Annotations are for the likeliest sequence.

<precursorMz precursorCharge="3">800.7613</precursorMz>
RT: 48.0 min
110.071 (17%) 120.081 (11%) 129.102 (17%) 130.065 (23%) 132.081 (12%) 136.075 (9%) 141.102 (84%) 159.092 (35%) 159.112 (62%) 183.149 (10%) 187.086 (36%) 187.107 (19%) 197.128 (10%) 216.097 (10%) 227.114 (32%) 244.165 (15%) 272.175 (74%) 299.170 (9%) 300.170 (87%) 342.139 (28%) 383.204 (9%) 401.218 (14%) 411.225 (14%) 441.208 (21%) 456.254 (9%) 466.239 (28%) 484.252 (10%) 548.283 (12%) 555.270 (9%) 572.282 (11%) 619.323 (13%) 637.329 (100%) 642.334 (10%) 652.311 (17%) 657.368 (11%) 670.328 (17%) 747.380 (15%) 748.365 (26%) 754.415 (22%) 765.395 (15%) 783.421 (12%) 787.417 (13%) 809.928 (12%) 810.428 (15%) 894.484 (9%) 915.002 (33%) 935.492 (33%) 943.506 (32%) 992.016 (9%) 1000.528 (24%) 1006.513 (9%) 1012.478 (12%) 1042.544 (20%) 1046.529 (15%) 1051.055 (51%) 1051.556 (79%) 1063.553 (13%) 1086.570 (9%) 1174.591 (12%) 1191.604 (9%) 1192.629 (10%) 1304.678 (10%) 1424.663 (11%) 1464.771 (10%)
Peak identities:
ion	m/z
y6	637.329
b2	300.170
y20(2+) iso1	1051.556
a2	272.175
y20(2+)	1051.055
W immonium	159.092
y9	935.492
y17(2+)	915.002
y18(2+)	943.506
y2	227.114
y3	342.139
y7-NH3	748.365
y19(2+)	1000.528
y4	441.208
y20-NH3(2+)	1042.544
H immonium	110.071
b6-NH3	652.311
y7	765.395
y15(2+) iso1	810.428
y7-H2O	747.380
y10-NH3	1046.529
b3	401.218
internal PVVD	411.225
y6-H2O	619.323
y10	1063.553
y11-NH3	1174.591
y15(2+)	809.928
internal PVVDH	548.283
b5	572.282
internal PV	197.128
b11-NH3	1192.629
y12	1304.678
internal TN	216.097
internal QGL	299.170
y11	1191.604
y19-NH3(2+)	992.016
First choice: LWTNGPIADKLQQGLQPVVDHA - near certain, 99%
Mods: none; Share of listed intensity explained: 65%; Bonds covered: 14 of 21; Source protein: Chymotrypsin-C (CTRC, Q99895); Residues: 163-184; Neutral mass: 2399.262 Da; Residues the ladder does not order: L1-W2, P6-I7, A8-K10, G14-L15, P17-V18, H21-A22

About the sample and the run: The specimen is from Homo sapiens. Precursors were fragmented using HCD.